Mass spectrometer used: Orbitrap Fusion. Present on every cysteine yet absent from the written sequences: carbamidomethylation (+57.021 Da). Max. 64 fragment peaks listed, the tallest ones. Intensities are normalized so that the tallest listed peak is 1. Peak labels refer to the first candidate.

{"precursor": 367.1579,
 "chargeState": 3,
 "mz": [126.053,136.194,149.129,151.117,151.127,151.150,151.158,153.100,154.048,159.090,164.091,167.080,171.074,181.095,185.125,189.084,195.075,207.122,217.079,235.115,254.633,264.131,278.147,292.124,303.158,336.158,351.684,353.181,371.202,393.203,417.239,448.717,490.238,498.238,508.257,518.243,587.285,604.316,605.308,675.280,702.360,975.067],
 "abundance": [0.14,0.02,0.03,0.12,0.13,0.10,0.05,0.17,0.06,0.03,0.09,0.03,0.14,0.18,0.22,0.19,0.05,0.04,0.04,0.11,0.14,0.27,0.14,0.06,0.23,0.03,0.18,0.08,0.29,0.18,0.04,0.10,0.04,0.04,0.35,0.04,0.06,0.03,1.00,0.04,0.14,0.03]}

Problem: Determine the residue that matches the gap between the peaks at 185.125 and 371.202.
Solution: The match is tryptophan (W): gap 186.077, residue mass 186.079.

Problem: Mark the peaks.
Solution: 185.125 [y1], 371.202 [y2], 508.257 [y3], 254.633 [y3^2+], 605.308 [y4], 303.158 [y4^2+], 702.360 [y5], 351.684 [y5^2+], 217.079 [b2], 393.203 [y6-H3PO4^2+], 189.084 [a2], 207.122 [internal-PH-CO], 235.115 [internal-PH], 518.243 [internal-PPHW], 159.090 [immonium W]

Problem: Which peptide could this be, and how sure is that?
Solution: SET(+79.97)PPHWR(+10.01)
Probability: 98%

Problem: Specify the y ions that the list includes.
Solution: y1, y2, y3, y4 and y5.

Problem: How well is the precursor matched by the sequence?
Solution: theoretical_mz=367.1581; error=-0.4 ppm.

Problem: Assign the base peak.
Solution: The peak at m/z 605.308 is the ion y4, which here means the last 4 residues (PHWR), charge 1+.